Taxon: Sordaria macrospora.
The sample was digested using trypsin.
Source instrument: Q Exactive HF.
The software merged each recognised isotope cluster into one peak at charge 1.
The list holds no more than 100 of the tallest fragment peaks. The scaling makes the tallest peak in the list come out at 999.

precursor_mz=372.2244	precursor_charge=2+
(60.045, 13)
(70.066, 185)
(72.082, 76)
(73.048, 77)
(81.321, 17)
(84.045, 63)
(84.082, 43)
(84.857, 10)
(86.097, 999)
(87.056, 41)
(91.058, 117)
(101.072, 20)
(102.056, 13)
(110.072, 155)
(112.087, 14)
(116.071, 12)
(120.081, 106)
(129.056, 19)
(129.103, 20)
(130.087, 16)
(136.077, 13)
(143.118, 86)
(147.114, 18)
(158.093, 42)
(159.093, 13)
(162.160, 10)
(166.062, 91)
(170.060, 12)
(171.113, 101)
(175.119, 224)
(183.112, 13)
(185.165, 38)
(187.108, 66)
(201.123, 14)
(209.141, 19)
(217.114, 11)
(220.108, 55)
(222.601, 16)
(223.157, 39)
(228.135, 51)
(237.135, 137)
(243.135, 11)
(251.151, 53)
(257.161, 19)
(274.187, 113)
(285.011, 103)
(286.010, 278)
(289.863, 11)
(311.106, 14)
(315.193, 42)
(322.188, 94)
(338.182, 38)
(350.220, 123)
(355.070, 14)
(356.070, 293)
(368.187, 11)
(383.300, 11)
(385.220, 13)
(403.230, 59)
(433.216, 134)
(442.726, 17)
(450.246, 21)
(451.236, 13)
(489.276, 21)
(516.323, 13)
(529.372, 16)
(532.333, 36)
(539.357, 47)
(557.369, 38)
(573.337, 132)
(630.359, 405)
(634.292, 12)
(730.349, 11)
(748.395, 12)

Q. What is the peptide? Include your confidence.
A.
1. LGGLEVR - 99%

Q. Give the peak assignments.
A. 72.082 = V immonium; 84.045 = E-18 immonium; 86.097 = L/I immonium; 102.056 = E immonium; 112.087 = R-17 immonium; 143.118 = a2; 158.093 = y1-17; 171.113 = b2; 175.119 = y1; 228.135 = b3; 243.135 = int(LE); 257.161 = y2-17; 274.187 = y2; 385.220 = y3-18; 403.230 = y3; 573.337 = y5; 630.359 = y6

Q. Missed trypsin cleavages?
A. None were missed.